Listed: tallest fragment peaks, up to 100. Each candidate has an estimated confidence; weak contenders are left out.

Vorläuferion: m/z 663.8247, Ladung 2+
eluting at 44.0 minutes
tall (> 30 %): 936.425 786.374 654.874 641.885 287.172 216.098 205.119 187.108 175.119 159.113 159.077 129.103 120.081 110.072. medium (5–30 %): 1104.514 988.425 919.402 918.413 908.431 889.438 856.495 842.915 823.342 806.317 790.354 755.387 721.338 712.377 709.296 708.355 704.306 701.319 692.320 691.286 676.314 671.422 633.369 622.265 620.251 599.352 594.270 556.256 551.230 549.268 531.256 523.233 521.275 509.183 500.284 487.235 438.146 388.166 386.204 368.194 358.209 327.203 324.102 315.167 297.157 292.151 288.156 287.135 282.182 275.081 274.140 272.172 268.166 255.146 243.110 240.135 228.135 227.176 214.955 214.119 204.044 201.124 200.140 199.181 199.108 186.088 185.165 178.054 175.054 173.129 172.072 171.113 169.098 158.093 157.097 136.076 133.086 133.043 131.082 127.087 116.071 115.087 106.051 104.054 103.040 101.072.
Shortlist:
1) SAGVAYC[Carbamidomethyl]NLVSVS - 99%
PTMs: carbamidomethylation on C7
Precursor mass error: +4.7 ppm
Cleavages seen: 11 of 12
Protein match: Pyruvoyl-dependent arginine decarboxylase AaxB (pdaD, A0A0S4KQA6)
Protein positions: 28-40
Organism: Candidatus Nitrospira
Observed mass: 1325.635 Da
Peptide ends: one end was not made by the enzyme
Residues whose order the peaks leave open: S1-A2
Interpreted peaks: [(106.051, "y(1)"), (131.082, "a(2)"), (133.043, "imm C(cam)"), (136.076, "imm Y"), (159.077, "b(2)"), (187.108, "y(2)-18"), (205.119, "y(2)"), (216.098, "b(3)"), (228.135, "AGV internal"), (274.140, "y(3)-18"), (287.172, "a(4)"), (292.151, "y(3)"), (297.157, "b(4)-18"), (315.167, "b(4)"), (327.203, "NLV internal"), (358.209, "a(5)"), (368.194, "b(5)-18"), (386.204, "b(5)"), (388.166, "C[Carbamidomethyl]NL internal"), (438.146, "YC[Carbamidomethyl]N internal"), (487.235, "C[Carbamidomethyl]NLV internal"), (509.183, "AYC[Carbamidomethyl]N internal"), (521.275, "a(6)"), (531.256, "b(6)-18"), (549.268, "b(6)"), (551.230, "YC[Carbamidomethyl]NL internal"), (691.286, "b(7)-18"), (709.296, "b(7)"), (806.317, "b(8)-17"), (823.342, "b(8)"), (908.431, "a(9)"), (918.413, "b(9)-18"), (919.402, "b(9)-17"), (936.425, "b(9)"), (1104.514, "b(11)-18")]

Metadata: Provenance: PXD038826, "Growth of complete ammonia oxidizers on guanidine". The sample analysed here came from Candidatus Nitrospira inopinata. Protease for the digest: trypsin. Instrument: Q Exactive HF (fragmentation by HCD).